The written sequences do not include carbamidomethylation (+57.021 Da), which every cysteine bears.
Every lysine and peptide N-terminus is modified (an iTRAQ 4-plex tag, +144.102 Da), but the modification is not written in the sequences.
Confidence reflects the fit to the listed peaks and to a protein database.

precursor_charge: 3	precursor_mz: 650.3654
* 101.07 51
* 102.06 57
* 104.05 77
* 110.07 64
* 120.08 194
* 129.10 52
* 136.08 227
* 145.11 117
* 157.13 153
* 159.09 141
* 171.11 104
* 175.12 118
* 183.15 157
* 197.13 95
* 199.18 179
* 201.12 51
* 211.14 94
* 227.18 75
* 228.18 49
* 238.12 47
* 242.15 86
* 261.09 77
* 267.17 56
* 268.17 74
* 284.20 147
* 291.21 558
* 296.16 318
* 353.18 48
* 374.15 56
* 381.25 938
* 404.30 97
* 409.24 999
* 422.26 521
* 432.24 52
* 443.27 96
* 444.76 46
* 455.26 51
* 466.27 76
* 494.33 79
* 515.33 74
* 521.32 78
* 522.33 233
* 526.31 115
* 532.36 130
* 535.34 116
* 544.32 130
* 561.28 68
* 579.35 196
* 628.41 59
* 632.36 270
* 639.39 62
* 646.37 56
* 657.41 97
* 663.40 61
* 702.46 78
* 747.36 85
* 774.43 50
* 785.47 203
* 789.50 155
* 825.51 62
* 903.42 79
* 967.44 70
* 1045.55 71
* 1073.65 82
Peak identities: 291.21: y1 +K, 422.26: y2 +M, 535.34: y3 +I, 663.40: y4 +Q, 443.27: b3 +AVQ, 544.32: b4 +T, 657.41: b5 +L, 785.47: b6 +Q, 1045.55: b8 +ME, 646.37: y4-NH3, 774.43: y5-NH3, 526.31: b4-H2O, 639.39: b5-H2O, 101.07: imm. Q, 102.06: imm. E, 104.05: imm. M, 145.11: intact tag
Peptide matches: {"AVQTLQMELQQIMK": 0.99}
Molecular formula: C79[13C]6H149N21[15N]2O24S2 | Calculated mass: 1948.0729 Da | Error: +0.7 ppm | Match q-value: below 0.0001 | From protein: Glutamine--fructose-6-phosphate aminotransferase [isomerizing] 1 (Gfpt1, P47856) | Observed mass: 1948.074 Da

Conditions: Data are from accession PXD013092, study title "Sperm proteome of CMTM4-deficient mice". The sample was sourced from Mus musculus. Experimental condition: material: sperm; itraq mix: Cmtm4 knockout and wild type. The protease used was trypsin. Instrument: Q Exactive.